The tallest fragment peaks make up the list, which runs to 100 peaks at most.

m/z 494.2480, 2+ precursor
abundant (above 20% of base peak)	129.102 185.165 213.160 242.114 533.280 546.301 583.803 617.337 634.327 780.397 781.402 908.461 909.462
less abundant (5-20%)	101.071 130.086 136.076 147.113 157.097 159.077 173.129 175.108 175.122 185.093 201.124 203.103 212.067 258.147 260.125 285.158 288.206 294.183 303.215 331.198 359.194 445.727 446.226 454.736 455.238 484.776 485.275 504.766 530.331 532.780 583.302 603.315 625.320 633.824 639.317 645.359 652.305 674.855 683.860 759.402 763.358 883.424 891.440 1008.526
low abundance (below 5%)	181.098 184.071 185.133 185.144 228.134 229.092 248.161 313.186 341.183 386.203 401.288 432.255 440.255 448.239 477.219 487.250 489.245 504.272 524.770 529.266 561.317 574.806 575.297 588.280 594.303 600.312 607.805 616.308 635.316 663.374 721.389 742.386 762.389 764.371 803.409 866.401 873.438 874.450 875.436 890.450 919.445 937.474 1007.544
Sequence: NNNDEILR [fairly confident, 90%]
Mods: none | Chemical formula: C39H66N14O16 | Precursor mass error: +3.4 ppm | Explained intensity: 6% | Bond coverage: 7 of 7 | Source protein: DNA-directed RNA polymerase subunit beta' (rpoC, F0RA29) | Organism: Cellulophaga lytica | Measured neutral mass: 986.481 Da | Stretches of unproven order: none
Fragment ions: [(175.122, "y1"), (212.067, "b2-NH3"), (229.092, "b2"), (288.206, "y2"), (401.288, "y3"), (530.331, "y4"), (645.359, "y5"), (742.386, "y6-NH3"), (759.402, "y6"), (873.438, "y7")]
Probably co-isolated: IVTTGVQYANERK (3+), giving y1 147.113, b2 213.160, y2 303.215, y3 432.255, y4 546.301, y5 617.337, y7 908.461

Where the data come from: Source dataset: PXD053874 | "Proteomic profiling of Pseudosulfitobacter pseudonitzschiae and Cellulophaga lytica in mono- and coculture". The study's record names Cellulophaga lytica and Pseudosulfitobacter pseudonitzschiae. The proteins underwent trypsin digestion. Acquired on Orbitrap Exploris 480 with HCD.